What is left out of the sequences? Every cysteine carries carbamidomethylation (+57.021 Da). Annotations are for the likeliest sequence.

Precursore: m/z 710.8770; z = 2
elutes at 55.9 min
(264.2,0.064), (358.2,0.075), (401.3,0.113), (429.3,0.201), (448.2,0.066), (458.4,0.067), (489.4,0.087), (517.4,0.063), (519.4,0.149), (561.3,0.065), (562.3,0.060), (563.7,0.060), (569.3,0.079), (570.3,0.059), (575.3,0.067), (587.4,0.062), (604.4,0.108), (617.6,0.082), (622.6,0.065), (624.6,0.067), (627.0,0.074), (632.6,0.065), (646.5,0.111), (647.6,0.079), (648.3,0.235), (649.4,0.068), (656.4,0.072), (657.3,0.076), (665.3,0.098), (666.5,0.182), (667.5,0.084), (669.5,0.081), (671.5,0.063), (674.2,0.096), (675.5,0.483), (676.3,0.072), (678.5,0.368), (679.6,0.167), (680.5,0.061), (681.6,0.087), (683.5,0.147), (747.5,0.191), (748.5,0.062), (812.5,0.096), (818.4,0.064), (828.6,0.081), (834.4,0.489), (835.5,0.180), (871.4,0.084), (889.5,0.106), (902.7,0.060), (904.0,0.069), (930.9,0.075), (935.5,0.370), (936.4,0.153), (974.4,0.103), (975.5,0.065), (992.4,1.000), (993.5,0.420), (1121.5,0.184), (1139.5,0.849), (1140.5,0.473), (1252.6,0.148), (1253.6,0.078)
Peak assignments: 448.2 y4, 519.4 y5 +A, 648.3 y6 +E, 747.5 y7 +V, 834.4 y8 +S, 935.5 y9 +T, 992.4 y10 +G, 1139.5 y11 +F, 1252.6 y12 +I, 627.0 y12^2, 675.5 y13^2 +P, 429.3 b4, 587.4 b6 +GT, 674.2 b7 +S, 974.4 y10-H2O, 1121.5 y11-H2O, 666.5 y13-H2O^2, 264.2 b3-H2O, 569.3 b6-H2O, 656.4 b7-H2O, 657.3 b7-NH3, 401.3 a4, 458.4 a5, 649.4 y6 iso1, 748.5 y7 iso1, 835.5 y8 iso1, 936.4 y9 iso1, 993.5 y10 iso1, 1140.5 y11 iso1, 1253.6 y12 iso1
Possible identities: {"APIFGTSVEAFGPK": "99%"}
PTMs: none | Molecular formula: C67H101N15O19 | Calculated mass: 1419.7398 Da | Backbone bonds with an ion: 10 of 13 | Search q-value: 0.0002 | Precursor neutral mass: 1419.739 Da | Order taken from the database: F11-K14

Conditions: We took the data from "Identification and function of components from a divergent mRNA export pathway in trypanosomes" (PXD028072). Species of origin: Trypanosoma cruzi Dm28c. The sample: strain: Dm28c; genotype: wild type. Peptides were produced with trypsin as the protease. Acquired on LTQ Orbitrap XL ETD. Low-resolution MS/MS; allow 0.5 m/z on fragment masses.